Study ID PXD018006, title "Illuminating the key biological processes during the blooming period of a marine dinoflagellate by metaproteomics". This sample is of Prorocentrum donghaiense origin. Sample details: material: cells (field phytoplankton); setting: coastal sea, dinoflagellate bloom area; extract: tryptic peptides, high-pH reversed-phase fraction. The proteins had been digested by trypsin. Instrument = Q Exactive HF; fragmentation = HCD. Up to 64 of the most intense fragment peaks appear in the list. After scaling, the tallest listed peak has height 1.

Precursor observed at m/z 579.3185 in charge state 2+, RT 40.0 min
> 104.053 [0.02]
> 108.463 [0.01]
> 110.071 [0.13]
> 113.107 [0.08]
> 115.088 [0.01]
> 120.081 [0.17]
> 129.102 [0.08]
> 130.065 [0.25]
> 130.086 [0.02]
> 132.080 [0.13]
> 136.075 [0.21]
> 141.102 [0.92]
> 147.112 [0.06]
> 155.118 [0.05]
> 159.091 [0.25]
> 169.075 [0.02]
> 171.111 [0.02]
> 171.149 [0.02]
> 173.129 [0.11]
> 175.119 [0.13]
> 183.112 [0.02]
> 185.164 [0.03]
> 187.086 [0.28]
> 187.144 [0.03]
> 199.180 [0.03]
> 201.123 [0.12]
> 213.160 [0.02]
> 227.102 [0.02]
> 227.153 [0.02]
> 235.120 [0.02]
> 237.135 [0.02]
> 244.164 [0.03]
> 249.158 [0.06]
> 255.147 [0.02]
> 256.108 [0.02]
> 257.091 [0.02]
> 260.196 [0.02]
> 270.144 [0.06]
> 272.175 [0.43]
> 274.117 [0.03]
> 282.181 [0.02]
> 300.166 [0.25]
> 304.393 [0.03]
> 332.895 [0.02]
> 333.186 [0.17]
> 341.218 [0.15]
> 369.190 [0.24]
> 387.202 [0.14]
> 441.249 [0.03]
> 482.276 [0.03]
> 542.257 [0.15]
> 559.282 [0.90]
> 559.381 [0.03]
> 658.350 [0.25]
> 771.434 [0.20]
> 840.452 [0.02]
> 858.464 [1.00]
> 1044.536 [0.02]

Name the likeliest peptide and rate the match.
LWSLVPEGTR
Certainty: secure

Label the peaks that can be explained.
175.119  y1
333.186  y3
559.282  y5
658.350  y6
771.434  y7
858.464  y8
1044.536  y9
300.166  b2
387.202  b3
542.257  y5-NH3
840.452  y8-H2O
369.190  b3-H2O
482.276  b4-H2O
272.175  a2
173.129  internal SL-CO
183.112  internal SL-H2O
185.164  internal LV-CO
201.123  internal SL
213.160  internal LV
227.102  internal PE
256.108  internal WS-H2O
274.117  internal WS
159.091  imm. W

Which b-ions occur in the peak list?
b2 and b3.